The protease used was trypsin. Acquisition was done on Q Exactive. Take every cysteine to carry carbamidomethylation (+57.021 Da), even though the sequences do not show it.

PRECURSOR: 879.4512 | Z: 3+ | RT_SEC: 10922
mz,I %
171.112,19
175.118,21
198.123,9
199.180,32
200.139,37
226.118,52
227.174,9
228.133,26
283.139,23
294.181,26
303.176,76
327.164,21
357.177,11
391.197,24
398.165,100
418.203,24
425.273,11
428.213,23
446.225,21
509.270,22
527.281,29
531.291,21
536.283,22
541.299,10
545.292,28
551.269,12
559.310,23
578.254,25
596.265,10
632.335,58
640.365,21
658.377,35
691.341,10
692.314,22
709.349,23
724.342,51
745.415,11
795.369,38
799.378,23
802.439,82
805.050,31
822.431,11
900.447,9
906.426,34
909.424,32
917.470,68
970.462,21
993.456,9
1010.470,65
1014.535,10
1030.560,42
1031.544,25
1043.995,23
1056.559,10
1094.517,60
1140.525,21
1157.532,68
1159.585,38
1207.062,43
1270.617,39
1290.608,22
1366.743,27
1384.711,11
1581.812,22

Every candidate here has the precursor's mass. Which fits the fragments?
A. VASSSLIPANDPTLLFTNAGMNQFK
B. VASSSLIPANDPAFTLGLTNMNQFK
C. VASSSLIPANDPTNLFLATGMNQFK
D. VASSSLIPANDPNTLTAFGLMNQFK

Option A: VASSSLIPANDPTLLFTNAGMNQFK.

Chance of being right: 99%
Peaks accounted for:
294.18 y2 +FK
536.28 y4 +NQ
724.34 y6 +GM
795.37 y7 +A
909.42 y8 +N
1010.47 y9 +T
1157.53 y10 +F
1270.62 y11 +L
1581.81 y14 +PTL
171.11 b2 +VA
545.29 b6
658.38 b7 +I
993.46 y9-17
1140.53 y10-17
327.16 b4-18
527.28 b6-18
640.37 b7-18
283.14 internal-PAN
398.17 internal-PAND
425.27 internal-PTLL
596.27 internal-PANDPT